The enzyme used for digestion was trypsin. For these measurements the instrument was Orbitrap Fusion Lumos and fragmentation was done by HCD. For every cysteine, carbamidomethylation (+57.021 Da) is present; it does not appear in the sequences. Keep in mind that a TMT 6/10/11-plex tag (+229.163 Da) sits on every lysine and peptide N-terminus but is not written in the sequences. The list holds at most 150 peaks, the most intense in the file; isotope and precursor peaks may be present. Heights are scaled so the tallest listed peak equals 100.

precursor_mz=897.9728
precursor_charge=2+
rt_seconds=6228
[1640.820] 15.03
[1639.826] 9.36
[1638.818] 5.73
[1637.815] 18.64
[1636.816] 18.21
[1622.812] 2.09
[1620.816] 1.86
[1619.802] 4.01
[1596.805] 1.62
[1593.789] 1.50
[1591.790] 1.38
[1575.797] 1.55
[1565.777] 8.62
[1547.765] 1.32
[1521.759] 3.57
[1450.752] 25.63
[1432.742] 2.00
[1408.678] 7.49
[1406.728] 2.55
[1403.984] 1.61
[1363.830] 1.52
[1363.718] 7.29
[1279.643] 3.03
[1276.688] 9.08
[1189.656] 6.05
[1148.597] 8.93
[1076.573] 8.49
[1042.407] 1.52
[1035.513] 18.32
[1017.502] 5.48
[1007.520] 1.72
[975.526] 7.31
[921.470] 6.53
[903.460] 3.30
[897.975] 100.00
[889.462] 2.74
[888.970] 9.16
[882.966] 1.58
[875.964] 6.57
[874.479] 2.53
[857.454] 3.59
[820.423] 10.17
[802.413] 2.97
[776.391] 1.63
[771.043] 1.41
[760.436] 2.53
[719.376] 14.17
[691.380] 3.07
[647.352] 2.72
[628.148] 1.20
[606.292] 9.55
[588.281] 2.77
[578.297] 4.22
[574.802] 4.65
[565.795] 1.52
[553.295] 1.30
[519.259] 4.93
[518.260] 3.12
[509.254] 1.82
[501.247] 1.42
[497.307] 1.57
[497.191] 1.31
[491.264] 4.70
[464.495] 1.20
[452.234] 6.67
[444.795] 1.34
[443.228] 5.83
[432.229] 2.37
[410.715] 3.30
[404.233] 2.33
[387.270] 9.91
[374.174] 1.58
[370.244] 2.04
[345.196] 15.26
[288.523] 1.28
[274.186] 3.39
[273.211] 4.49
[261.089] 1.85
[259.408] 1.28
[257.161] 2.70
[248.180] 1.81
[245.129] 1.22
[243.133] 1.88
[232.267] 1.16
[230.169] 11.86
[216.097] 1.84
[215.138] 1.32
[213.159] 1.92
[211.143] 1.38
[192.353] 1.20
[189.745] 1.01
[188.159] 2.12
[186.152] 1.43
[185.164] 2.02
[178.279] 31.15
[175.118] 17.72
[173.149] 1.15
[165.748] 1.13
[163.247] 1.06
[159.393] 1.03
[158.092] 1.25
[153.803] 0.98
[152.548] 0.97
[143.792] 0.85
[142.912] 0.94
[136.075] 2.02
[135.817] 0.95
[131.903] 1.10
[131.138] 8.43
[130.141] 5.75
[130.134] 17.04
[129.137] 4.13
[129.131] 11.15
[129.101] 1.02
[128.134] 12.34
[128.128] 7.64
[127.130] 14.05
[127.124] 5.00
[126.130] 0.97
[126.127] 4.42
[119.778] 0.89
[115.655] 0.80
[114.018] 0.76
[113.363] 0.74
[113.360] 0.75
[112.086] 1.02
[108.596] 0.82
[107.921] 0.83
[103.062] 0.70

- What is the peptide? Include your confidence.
  DSSSLTTNIMELVR
Match probability: 0.99

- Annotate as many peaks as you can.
  175.118 [y1]; 274.186 [y2]; 387.270 [y3]; 647.352 [y5]; 760.436 [y6]; 874.479 [y7]; 975.526 [y8]; 1076.573 [y9]; 1189.656 [y10]; 1276.688 [y11]; 1363.718 [y12]; 1450.752 [y13]; 345.196 [b1]; 432.229 [b2]; 519.259 [b3]; 606.292 [b4]; 719.376 [b5]; 820.423 [b6]; 921.470 [b7]; 1035.513 [b8]; 1148.597 [b9]; 1279.643 [b10]; 1408.678 [b11]; 1521.759 [b12]; 158.092 [y1-NH3]; 257.161 [y2-NH3]; 370.244 [y3-NH3]; 857.454 [y7-NH3]; 1432.742 [y13-H2O]; 501.247 [b3-H2O]; 588.281 [b4-H2O]; 802.413 [b6-H2O]; 903.460 [b7-H2O]; 1017.502 [b8-H2O]; 404.233 [a2]; 491.264 [a3]; 578.297 [a4]; 691.380 [a5]; 1007.520 [a8]; 888.970 [parent-H2O²⁺]; 897.975 [parent²⁺]; 185.164 [internal LV-CO]; 213.159 [internal LV]; 215.138 [internal LT]; 216.097 [internal TN]; 243.133 [internal EL]; 245.129 [internal IM]; 261.089 [internal ME]; 374.174 [internal IME]; 112.086 [immonium R-NH3]; 230.169 [intact tag]; 126.127 [reporter ion]; 126.130 [reporter ion]; 127.124 [reporter ion]; 127.130 [reporter ion]; 128.128 [reporter ion]; 128.134 [reporter ion]; 129.131 [reporter ion]; 129.137 [reporter ion]; 130.134 [reporter ion]; 130.141 [reporter ion]; 131.138 [reporter ion]

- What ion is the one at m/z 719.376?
  m/z 719.376 is assigned as b5, that is, the first 5 residues (DSSSL), charge 1+.

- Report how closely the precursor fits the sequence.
  m/z (calc) = 897.9771; error = -4.8 ppm.

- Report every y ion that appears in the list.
  y1, y2, y3, y5, y6, y7, y8, y9, y10, y11, y12 and y13.